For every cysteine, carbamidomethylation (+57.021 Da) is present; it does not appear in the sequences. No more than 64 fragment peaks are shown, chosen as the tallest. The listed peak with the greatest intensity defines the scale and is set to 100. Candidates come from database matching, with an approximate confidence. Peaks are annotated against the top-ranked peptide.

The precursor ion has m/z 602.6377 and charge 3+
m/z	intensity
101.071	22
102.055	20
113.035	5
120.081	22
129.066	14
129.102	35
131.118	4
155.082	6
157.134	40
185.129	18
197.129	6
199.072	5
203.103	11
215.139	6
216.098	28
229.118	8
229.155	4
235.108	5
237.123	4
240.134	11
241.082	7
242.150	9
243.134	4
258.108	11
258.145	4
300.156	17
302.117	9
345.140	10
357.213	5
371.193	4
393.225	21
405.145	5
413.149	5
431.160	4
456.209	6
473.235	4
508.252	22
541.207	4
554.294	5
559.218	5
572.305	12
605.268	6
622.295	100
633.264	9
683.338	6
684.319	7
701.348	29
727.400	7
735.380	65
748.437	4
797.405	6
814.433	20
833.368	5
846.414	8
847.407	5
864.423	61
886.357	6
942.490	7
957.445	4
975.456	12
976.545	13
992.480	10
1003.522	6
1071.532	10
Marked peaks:
mz,ion
237.12,y(2) +FA
393.23,y(3) +R
508.25,y(4) +D
622.30,y(5) +N
735.38,y(6) +L
864.42,y(7) +E
992.48,y(8) +Q
216.10,b(2) +TN
345.14,b(3) +E
473.24,b(4) +K
572.31,b(5) +V
701.35,b(6) +E
814.43,b(7) +L
942.49,b(8) +Q
1071.53,b(9) +E
605.27,y(5)-NH3
846.41,y(7)-H2O
975.46,y(8)-NH3
199.07,b(2)-NH3
456.21,b(4)-NH3
554.29,b(5)-H2O
683.34,b(6)-H2O
684.32,b(6)-NH3
797.41,b(7)-NH3
215.14,internal EL-CO
229.12,internal VE
240.13,internal EK-H2O
242.15,internal LQ
243.13,internal EL
258.11,internal QE
258.15,internal EK
357.21,internal EKV
371.19,internal ELQ
101.07,immonium Q
102.06,immonium E
120.08,immonium F
Best match: TNEKVELQELNDRFA
Reliability: 0.99
Modifications: none
Molecular formula: C77H124N22O28
Residues whose order the peaks leave open: T1-N2, F14-A15

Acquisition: Taxonomy: Homo sapiens. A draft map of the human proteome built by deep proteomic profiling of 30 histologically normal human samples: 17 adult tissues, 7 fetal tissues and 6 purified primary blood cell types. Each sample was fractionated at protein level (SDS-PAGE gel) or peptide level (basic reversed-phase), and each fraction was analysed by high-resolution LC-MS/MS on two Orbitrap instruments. Fragmentation was carried out by HCD.